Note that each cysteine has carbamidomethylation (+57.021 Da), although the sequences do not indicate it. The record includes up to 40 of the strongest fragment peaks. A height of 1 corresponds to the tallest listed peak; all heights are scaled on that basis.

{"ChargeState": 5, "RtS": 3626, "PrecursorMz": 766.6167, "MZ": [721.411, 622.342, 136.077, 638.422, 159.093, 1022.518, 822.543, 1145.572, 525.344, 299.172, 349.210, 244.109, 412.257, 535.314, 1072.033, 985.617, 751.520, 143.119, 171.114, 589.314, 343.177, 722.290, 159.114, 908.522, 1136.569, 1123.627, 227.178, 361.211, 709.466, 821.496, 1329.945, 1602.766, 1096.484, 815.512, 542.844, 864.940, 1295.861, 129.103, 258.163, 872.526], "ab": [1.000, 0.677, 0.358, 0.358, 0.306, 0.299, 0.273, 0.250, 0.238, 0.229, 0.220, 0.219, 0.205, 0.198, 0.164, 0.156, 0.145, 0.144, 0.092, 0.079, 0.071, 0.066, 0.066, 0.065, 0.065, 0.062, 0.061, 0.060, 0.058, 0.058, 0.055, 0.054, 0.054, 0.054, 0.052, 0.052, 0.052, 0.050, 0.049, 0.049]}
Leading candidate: AVQLLILAYVIGWVFVWEKGYQETDSVVSSVTTK 90%
Modified residues: none
Calculated mass: 3828.0390 Da
Precursor error: +2.1 ppm
Source protein: P2X purinoceptor 4 (P2RX4, Q99571)
Organism: Homo sapiens
Neutral mass: 3828.047 Da
Fragment assignments: 129.103: y(1)-H2O, 136.077: immonium Y, 143.119: a(2), 159.093: immonium W, 171.114: b(2), 227.178: LL internal, 244.109: GW internal, 299.172: b(3), 343.177: GWV internal, 349.210: y(3), 361.211: y(7)^2+, 412.257: b(4), 525.344: b(5), 535.314: y(5), 622.342: y(6), 638.422: b(6), 721.411: y(7), 751.520: b(7), 822.543: b(8), 864.940: y(16)^2+, 985.617: b(9), 1072.033: y(19)^2+, 1136.569: y(20)-H2O^2+, 1145.572: y(20)^2+

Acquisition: Taxon: Homo sapiens. The digesting enzyme was trypsin. For these spectra the fragmentation method was HCD.